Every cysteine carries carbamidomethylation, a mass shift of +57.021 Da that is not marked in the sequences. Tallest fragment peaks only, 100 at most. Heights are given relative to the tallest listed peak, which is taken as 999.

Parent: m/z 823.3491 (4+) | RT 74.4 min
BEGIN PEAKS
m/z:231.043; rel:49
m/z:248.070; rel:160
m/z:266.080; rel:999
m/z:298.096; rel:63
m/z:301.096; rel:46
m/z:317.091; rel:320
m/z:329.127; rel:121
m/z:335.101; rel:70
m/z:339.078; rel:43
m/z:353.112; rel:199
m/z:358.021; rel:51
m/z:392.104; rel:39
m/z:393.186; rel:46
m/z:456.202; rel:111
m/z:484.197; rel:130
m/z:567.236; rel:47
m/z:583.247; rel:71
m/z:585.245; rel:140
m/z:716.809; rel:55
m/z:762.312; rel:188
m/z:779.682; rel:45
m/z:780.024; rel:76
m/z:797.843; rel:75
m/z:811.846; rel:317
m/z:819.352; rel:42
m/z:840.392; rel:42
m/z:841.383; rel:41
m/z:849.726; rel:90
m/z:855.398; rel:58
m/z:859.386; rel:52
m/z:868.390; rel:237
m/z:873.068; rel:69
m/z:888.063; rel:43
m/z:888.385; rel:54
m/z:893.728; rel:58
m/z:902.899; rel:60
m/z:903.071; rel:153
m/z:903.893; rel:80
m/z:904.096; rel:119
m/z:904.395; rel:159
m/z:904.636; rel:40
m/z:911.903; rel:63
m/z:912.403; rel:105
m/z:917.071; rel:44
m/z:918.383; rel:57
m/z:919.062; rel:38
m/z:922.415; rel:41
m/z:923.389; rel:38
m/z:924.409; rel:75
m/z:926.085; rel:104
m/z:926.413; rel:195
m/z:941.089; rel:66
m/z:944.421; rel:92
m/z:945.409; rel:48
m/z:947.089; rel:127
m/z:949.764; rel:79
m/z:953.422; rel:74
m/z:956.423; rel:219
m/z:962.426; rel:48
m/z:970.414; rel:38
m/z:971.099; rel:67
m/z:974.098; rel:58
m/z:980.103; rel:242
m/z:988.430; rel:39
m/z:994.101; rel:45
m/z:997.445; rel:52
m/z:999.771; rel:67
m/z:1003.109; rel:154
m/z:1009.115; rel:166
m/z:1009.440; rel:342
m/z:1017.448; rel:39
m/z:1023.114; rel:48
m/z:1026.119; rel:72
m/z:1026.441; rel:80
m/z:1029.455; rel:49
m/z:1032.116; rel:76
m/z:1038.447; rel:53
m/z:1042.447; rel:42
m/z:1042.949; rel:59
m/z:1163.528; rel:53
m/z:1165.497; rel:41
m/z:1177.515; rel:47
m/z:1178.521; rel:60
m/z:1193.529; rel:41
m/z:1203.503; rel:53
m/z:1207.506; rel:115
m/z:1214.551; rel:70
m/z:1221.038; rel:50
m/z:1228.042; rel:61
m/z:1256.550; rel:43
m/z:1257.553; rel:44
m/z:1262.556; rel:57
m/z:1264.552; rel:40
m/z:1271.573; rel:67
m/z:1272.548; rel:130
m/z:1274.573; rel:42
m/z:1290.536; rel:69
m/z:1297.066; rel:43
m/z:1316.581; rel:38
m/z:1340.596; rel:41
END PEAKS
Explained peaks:
266.080 → y2
353.112 → y3
1207.506 → y10
484.197 → b4
585.245 → b5
1165.497 → b9
583.247 → b9^2
762.312 → b12^2
811.846 → b13^2
868.390 → b14^2
911.903 → b15^2
962.426 → b16^2
1042.447 → b17^2
779.682 → b19^3
849.726 → b21^3
903.071 → b22^3
956.423 → b23^3
980.103 → b24^3
1009.115 → b25^3
248.070 → y2-H2O
335.101 → y3-H2O
329.127 → b3-H2O
567.236 → b5-H2O
859.386 → b14-H2O^2
902.899 → b15-H2O^2
953.422 → b16-H2O^2
456.202 → a4
298.096 → int CH
392.104 → int CCA
912.403 → b15^2 iso1
1042.949 → b17^2 iso1
Suggested sequence: VSCHTTCYRPTCVISTCPRPLCCASSC
P(correct): 0.99
Mods: only the fixed ones | Formula: C130H212N42O44S7 | Precursor mass error: -0.4 ppm | Matched intensity: 48% | Backbone bonds with an ion: 15 of 26 | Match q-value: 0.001 | Observed mass: 3289.367 Da | Residues the ladder does not order: V1-H4, T6-R9, P10-C12, P18-R19, P20-L21, S26-C27

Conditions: The origin of the sample is Homo sapiens. The sample: material: hair. Digestion enzyme: trypsin. Tandem mass spectra were obtained on Q Exactive by means of HCD fragmentation.